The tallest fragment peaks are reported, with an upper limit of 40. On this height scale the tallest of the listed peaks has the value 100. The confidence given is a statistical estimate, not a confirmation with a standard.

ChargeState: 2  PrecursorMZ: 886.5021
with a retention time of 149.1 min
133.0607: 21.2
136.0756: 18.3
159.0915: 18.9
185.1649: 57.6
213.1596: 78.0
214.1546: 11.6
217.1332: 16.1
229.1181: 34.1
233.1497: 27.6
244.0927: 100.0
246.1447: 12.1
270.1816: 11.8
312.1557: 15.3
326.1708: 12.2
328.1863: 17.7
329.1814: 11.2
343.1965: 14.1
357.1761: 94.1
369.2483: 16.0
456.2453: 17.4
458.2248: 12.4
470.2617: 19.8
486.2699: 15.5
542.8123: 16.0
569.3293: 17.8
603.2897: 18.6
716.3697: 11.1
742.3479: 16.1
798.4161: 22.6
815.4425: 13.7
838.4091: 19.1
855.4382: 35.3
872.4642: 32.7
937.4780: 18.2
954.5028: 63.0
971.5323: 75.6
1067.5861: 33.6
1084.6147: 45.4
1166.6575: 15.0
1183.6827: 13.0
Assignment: VIFNNNLGVIVIDQLT
Confidence: probable
Formula: C81H134N20O24; Monoisotopic mass: 1770.9880 Da; Precursor mass error: +0.9 ppm; Explained intensity: 76%; Protein match: Histamine N-methyltransferase (LOC127366032, A0A8C4HZB9); Species: Dicentrarchus labrax; Precursor neutral mass: 1770.990 Da; Residues the ladder does not order: V1-I2, F3-L7, I12-Q14, L15-T16
Ions assigned: 244.0927 = int(DQ) | 357.1761 = int(IDQ) | 213.1596 = b2 | 971.5323 = b9 | 954.5028 = b9-NH3 | 185.1649 = a2 | 1084.6147 = b10 | 855.4382 = b8-NH3 | 229.1181 = int(ID) | 1067.5861 = b10-NH3 | 872.4642 = b8 | 233.1497 = y2 | 798.4161 = b7-NH3 | 470.2617 = int(IDQL) | 328.1863 = int(VID) | 456.2453 = int(VIDQ) | 369.2483 = int(GVIV) | 1166.6575 = b11-NH3 | 343.1965 = y3-H2O | 815.4425 = b7 | 1183.6827 = b11 | 458.2248 = y4-H2O | 270.1816 = int(LGV)

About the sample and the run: Sample species: Dicentrarchus labrax. Experimental condition: material: liver; time: 85 days of feeding. Enzyme: trypsin. Mass spectrometer: Q Exactive.